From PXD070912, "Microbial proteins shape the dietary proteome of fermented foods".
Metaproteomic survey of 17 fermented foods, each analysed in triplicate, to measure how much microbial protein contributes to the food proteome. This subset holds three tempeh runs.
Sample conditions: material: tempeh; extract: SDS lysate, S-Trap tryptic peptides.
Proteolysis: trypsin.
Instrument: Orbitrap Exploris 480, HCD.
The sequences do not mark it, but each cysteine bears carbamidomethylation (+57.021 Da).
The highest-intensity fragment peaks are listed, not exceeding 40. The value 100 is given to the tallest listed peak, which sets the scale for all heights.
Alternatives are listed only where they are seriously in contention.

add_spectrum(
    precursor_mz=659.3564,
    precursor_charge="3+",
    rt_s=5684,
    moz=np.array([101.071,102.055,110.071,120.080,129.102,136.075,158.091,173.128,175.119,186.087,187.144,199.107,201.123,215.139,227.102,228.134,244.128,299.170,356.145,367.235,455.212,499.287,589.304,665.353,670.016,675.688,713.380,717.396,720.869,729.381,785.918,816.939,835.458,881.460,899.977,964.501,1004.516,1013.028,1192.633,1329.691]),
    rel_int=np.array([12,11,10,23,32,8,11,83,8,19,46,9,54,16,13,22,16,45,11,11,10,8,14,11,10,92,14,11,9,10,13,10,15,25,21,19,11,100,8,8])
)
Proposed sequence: TLEFLEHAFSVDKQIAK
Confidence: 60%
Lower-ranked matches: none
Precursor neutral mass: 1975.047 Da
Annotation:
| m/z | ion |
|---|---|
| 101.071 | imm(Q) |
| 102.055 | imm(E) |
| 110.071 | imm(H) |
| 120.080 | imm(F) |
| 129.102 | y1-H2O |
| 187.144 | a2 |
| 201.123 | y2-NH3 |
| 215.139 | b2 |
| 816.939 | y14++ |
| 881.460 | y15++ |